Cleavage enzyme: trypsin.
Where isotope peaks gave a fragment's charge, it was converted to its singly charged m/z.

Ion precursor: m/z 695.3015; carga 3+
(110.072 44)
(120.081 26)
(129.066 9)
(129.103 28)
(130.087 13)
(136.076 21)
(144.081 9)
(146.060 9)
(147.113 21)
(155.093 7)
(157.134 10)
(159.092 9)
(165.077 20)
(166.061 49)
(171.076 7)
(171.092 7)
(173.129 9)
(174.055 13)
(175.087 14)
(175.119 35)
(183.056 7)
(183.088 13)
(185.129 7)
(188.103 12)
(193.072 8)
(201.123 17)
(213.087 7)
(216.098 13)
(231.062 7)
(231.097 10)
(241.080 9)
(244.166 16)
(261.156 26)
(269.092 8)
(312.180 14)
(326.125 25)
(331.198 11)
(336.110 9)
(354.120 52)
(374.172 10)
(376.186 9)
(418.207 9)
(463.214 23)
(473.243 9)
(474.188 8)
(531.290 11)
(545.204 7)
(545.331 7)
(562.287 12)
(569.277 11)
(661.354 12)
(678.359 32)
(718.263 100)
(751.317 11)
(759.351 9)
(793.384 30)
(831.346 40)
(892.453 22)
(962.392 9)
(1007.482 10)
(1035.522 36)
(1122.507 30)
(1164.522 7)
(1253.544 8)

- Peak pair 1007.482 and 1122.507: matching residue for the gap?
  Delta = 115.025; match: asparagine (N) with deamidation (residue mass 115.027).

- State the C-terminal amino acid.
  Arginine, R.

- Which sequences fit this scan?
  RSDDEDIMN[+0.9840]DVDFLNER
Estimated confidence: 99%
Alternative assignments: none found

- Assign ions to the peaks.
  120.081 immonium F
175.119 y1
376.186 internal DFL
418.207 y3
474.188 b4
531.290 y4
678.359 y5
718.263 b6
793.384 y6
831.346 b7
892.453 y7
962.392 b8
1007.482 y8
1122.507 y9
1253.544 y10

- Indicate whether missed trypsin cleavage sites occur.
  Missed cleavage count: 1; located after R1.

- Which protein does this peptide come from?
  V-type proton ATPase subunit H isoform X1 (LOC118271665, A0A9R0D7N0, Spodoptera frugiperda), residues 383 to 399; number of other genes with the same peptide: 1.

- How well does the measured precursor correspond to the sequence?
  Using the theoretical m/z of 695.3006, one obtains an error of +1.3 ppm.